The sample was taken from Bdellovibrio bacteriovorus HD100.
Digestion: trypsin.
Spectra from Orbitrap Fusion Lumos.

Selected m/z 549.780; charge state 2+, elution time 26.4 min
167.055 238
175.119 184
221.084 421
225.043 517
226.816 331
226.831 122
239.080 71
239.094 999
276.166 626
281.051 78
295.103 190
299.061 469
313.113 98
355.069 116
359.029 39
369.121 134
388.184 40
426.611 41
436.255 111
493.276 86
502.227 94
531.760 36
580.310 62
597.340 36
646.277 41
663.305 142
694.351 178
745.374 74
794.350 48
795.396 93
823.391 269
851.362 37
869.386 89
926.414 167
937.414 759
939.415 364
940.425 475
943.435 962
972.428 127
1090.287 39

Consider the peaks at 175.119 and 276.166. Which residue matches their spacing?
The spacing of 101.047 matches threonine (T), whose residue mass is 101.048.

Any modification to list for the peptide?
Affirmative: a TMTpro tag on the N-terminus.

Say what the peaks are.
175.119: y(1) +R, 276.166: y(2) +T, 663.305: y(6), 436.255: b(1) +[TMTpro]-M, 493.276: b(2) +G, 580.310: b(3) +S, 694.351: b(4) +N, 823.391: b(5) +E, 388.184: y(3)-NH3, 502.227: y(4)-NH3, 646.277: y(6)-NH3, 795.396: a(5)

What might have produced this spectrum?
[TMTpro]-MGSNETR
P(correct): 99%
Alternatives: n/a

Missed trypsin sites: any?
No site was missed.

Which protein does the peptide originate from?
Putative flp pilus assembly protein CpaB (CpaB, Q6MRH1), residues 1 to 7.

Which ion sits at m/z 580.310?
It is b(3) at m/z 580.310: the first 3 residues (MGS), charge 1+.

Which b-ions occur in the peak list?
b1, b2, b3, b4 and b5.